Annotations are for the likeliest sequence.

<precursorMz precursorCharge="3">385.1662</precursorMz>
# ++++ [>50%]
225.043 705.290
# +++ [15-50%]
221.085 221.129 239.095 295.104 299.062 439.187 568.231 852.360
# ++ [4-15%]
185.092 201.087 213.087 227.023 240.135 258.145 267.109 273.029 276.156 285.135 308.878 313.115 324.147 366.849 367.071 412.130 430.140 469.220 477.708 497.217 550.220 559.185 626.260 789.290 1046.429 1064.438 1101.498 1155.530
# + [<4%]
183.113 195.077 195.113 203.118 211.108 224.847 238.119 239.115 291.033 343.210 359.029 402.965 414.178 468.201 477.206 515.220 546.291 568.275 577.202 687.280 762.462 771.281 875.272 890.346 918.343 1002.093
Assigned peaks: 705.29 [y5] | 852.36 [y6] | 568.23 [y4] | 439.19 [y3] | 1064.44 [y8-H2O] | 550.22 [y4-H2O] | 201.09 [b2] | 559.19 [internal HEM[+31.9898]E] | 412.13 [internal HEM[+31.9898]-H2O] | 258.15 [y2-H2O] | 276.16 [y2] | 430.14 [internal HEM[+31.9898]] | 477.21 [y7^2] | 687.28 [y5-H2O] | 414.18 [internal FHE] | 468.20 [y7-H2O^2]
Putative peptide: AETFHEM[+31.9898]EK, 0.90
Precursor mass error: +0.9 ppm; Explained intensity: 39%; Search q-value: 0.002; Protein match: Acetyl-CoA carboxylase (ACC1, Q00955); Protein's organism: Saccharomyces cerevisiae

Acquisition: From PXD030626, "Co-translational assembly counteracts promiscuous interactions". Sample from Saccharomyces cerevisiae. Recorded for this sample: material: affinity pull-down eluate. Proteolytic enzyme: trypsin. Mass spectrometer: Orbitrap Fusion Lumos. The software merged each recognised isotope cluster into one peak at charge 1.